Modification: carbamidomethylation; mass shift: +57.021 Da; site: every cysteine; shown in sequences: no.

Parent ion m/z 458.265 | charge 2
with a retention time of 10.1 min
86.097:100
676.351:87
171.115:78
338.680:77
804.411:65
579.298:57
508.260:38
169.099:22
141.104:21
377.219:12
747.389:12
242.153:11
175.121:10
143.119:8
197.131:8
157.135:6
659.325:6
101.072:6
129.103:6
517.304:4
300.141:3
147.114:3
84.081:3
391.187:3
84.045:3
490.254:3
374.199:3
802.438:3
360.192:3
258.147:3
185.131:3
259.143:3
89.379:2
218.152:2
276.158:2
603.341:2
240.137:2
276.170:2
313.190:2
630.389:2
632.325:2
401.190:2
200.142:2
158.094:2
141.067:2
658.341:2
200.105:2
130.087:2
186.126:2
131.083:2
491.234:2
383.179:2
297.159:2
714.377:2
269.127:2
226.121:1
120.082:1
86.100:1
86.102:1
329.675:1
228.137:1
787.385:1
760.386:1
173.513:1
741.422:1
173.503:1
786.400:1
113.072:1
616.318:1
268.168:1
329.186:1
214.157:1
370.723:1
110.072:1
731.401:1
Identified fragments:
mz,ion
84.045,imm. E-H2O
84.081,imm. K-NH3
86.097,imm. L/I
101.072,imm. Q
129.103,y1-H2O
130.087,y1-NH3
147.114,y1
157.135,a2
185.131,b2
258.147,y2-H2O
276.158,y2
313.190,b3
391.187,y3
490.254,y4
603.341,y5
714.377,y6-NH3
731.401,y6
802.438,y7
ID: IAQLVDEK
Conf.: high, 99%
Calculated monoisotopic mass: 914.5073 Da
Share of listed intensity explained: 21%
Organism: Saccharomyces cerevisiae
Neutral mass: 914.515 Da
Stretches of unproven order: none

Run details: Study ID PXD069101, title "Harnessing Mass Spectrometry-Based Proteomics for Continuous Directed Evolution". The sample material stems from Saccharomyces cerevisiae. Experimental condition: method: nano C18 LC, Orbitrap Fusion DDA, label-free. Protease for the digest: trypsin. Fragmentation | HCD.